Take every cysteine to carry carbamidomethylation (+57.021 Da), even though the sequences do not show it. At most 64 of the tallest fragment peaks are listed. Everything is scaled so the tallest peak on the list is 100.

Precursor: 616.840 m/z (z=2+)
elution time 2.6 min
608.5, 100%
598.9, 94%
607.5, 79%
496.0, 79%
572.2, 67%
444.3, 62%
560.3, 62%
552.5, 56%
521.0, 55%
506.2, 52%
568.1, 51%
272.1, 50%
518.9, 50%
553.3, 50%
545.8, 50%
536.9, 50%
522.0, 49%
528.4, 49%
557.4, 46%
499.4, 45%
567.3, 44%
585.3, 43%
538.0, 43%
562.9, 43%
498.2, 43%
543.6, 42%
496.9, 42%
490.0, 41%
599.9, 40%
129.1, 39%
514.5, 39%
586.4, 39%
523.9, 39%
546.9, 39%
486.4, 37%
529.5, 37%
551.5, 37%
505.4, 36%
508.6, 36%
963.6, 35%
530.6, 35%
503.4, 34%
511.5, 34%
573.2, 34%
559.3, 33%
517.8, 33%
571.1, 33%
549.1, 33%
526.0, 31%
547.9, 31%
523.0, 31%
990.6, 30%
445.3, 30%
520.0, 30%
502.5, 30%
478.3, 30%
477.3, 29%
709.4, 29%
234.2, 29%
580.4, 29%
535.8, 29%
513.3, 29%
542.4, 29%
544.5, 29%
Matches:
1. LQ[+0.9840]GSHHKPLSK (99%)
Calculated mass: 1231.6673 Da; Protein match: Prosaposin receptor GPR37 (GPR37, O15354); Protein positions: 189-199; Taxon: Homo sapiens; Precursor neutral mass: 1231.665 Da; Order not shown by the fragments: G3-H5, P8-L9, S10-K11
Peak assignments:
* 234.2 = y2+
* 444.3 = y4+
* 572.2 = y5+
* 709.4 = y6+
* 990.6 = y9+
* 496.0 = y9++
* 560.3 = y10++
* 129.1 = y1-H2O+
* 272.1 = a3+
* 573.2 = y5+ M+1

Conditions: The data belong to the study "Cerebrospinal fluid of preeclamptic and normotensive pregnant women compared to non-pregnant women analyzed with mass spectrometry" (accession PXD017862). Sample origin: Homo sapiens. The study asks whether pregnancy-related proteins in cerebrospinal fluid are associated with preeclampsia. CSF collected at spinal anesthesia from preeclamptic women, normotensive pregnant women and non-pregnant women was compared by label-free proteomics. Experimental condition: material: cerebrospinal fluid. Digestion was done with trypsin. For these measurements the instrument was Orbitrap Fusion Lumos and fragmentation was done by HCD. Fragments were measured at unit resolution, so match them within 0.5 m/z.